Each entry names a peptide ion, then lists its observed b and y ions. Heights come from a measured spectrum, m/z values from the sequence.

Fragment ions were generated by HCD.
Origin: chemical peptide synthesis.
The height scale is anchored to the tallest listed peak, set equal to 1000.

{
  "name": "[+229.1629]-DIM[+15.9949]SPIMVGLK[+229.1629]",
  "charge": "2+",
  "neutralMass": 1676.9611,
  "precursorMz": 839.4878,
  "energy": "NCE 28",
  "mz": [345.197, 376.276, 458.281, 489.360, 546.381, 605.317, 645.450, 692.349, 776.490, 889.574, 902.485, 986.627, 1033.526, 1073.659, 1132.594, 1189.616, 1220.694, 1302.700, 1333.778],
  "intensity": [700, 720, 620, 150, 1000, 340, 340, 400, 340, 50, 130, 560, 140, 260, 200, 50, 90, 70, 60],
  "annotation": ["b1", "y1", "b2", "y2", "y3", "b3", "y4", "b4", "y5", "y6", "b6", "y7", "b7", "y8", "b8", "b9", "y9", "b10", "y10"]
}

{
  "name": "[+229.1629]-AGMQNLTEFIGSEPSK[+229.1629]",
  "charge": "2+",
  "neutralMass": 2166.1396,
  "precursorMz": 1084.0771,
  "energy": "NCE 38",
  "mz": [301.207, 358.229, 376.276, 463.308, 489.269, 560.361, 617.328, 689.403, 731.371, 776.435, 833.457, 844.455, 945.503, 946.541, 1074.545, 1093.609, 1221.614, 1222.652, 1323.699, 1334.698, 1391.719, 1478.751, 1607.794],
  "intensity": [170, 210, 330, 70, 230, 1000, 230, 110, 370, 90, 320, 200, 130, 120, 240, 70, 170, 90, 50, 70, 20, 10, 20],
  "annotation": ["b1", "b2", "y1", "y2", "b3", "y3", "b4", "y4", "b5", "y5", "y6", "b6", "b7", "y7", "b8", "y8", "b9", "y9", "y10", "b10", "b11", "b12", "b13"]
}

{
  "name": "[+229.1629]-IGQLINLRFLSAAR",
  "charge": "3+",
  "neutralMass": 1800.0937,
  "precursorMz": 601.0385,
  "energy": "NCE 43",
  "mz": [175.119, 246.156, 259.158, 317.193, 343.254, 400.276, 404.225, 410.743, 467.285, 517.309, 524.307, 528.334, 569.369, 580.849, 637.391, 641.418, 642.903, 664.378, 699.445, 701.420, 729.931, 742.961, 754.502, 778.480, 813.998, 868.545, 981.629],
  "intensity": [1000, 70, 30, 60, 220, 150, 230, 30, 60, 210, 30, 860, 180, 30, 30, 590, 40, 360, 50, 20, 240, 150, 140, 130, 120, 110, 30],
  "annotation": ["y1", "y2", "y5++", "y3", "b1", "b2", "y4", "y7++", "y8++", "y5", "y9++", "b3", "b8++", "y10++", "y11++", "b4", "b9++", "y6", "b10++", "y12++", "y13++", "b11++", "b5", "b12++", "b13++", "b6", "b7"]
}

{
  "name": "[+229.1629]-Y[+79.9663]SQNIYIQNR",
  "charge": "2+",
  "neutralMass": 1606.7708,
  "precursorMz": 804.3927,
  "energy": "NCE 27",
  "mz": [175.119, 289.162, 417.220, 473.200, 530.305, 560.232, 688.290, 693.368, 802.333, 806.452, 915.417, 920.495, 1078.481, 1191.565],
  "intensity": [1000, 330, 630, 370, 530, 210, 230, 940, 650, 390, 920, 300, 490, 750],
  "annotation": ["y1", "y2", "y3", "b1", "y4", "b2", "b3", "y5", "b4", "y6", "b5", "y7", "b6", "b7"]
}